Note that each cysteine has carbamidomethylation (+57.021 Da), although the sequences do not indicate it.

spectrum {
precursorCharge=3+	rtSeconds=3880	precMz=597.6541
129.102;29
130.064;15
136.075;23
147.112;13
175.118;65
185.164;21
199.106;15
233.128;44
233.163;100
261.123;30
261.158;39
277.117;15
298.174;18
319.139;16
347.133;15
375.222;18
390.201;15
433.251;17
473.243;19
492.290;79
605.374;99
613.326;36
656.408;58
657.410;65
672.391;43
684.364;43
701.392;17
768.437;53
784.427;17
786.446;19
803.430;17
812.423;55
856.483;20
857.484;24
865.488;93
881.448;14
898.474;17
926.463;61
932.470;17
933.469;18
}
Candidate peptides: {"VIRDEAQNPYIGLFR": "99%"}
Cleavages seen: 8 of 14
Protein: Uncharacterized protein (NITMOv2_3622, A0A0K2GGQ1)
Residues: 163-177
Organism: Nitrospira moscoviensis
Neutral mass: 1789.940 Da
Order taken from the database: V1-E5, G12-F14
Ions assigned: 175.118: y(1), 492.290: y(4), 605.374: y(5), 768.437: y(6), 865.488: y(7), 433.251: y(7)²⁺, 613.326: b(5), 684.364: b(6), 812.423: b(7), 926.463: b(8), 185.164: a(2), 784.427: a(7), 898.474: a(8), 233.128: internal PY-CO, 261.123: internal PY, 136.075: immonium Y
Probably mixed in: LFEMPTVVEK (2+), giving 147.112: y(1), 261.158: b(2), 375.222: y(3), 390.201: b(3), 672.391: y(6), 803.430: y(7), 932.470: y(8)

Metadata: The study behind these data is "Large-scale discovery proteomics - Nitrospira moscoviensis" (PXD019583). The sample was taken from Nitrospira moscoviensis. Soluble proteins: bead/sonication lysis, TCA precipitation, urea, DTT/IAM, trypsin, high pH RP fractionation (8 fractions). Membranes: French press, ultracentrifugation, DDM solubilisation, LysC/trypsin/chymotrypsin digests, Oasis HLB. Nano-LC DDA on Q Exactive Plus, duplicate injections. Sample conditions: run type: fraction series; strain: M-1; genome: NZ_CP011801.1; material: cells; medium: NOB mineral salts medium with nitrite; setting: membrane bioreactor, steady state; extract: soluble protein fraction, high pH reversed-phase fractionated; fraction: high pH fraction 6. The peptides come from proteins digested with trypsin.